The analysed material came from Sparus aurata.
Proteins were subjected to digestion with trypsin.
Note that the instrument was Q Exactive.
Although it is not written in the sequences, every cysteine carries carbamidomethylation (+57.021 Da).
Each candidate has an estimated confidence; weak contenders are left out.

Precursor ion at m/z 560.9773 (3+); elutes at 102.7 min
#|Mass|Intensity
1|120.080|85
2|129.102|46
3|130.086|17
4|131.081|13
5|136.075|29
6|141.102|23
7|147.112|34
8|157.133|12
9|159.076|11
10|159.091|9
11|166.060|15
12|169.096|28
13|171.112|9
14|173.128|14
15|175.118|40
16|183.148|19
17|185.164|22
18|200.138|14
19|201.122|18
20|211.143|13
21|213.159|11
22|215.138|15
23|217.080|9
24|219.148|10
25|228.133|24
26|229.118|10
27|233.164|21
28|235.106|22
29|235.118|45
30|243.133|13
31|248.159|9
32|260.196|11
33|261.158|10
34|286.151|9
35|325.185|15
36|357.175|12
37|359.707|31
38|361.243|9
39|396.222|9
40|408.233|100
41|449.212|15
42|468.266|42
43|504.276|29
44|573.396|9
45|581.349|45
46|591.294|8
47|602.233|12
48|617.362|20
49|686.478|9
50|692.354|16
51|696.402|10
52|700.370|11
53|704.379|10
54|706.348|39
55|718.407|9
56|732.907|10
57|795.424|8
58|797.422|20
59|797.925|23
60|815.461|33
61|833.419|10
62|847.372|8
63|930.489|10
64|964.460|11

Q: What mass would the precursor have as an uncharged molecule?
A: 1679.910 Da = 3 × (m/z − 1.00728).

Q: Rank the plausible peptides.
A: APLNLEIDPHIHGVR - near certain

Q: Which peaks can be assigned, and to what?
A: 408.233 [y7²⁺], 581.349 [y5], 468.266 [y4], 175.118 [y1], 815.461 [y7], 359.707 [y6²⁺], 169.096 [b2], 141.102 [a2], 325.185 [PLN internal], 357.175 [NLE internal], 700.370 [y12²⁺], 930.489 [y8], 718.407 [y6], 396.222 [b4]

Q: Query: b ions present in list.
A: b2 and b4.

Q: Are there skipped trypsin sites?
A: There are none.

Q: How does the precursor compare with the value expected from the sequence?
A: Error in ppm: -0.4 (calculated m/z 560.9775).

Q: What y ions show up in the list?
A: y1, y4, y5, y6, y7, y8 and y12.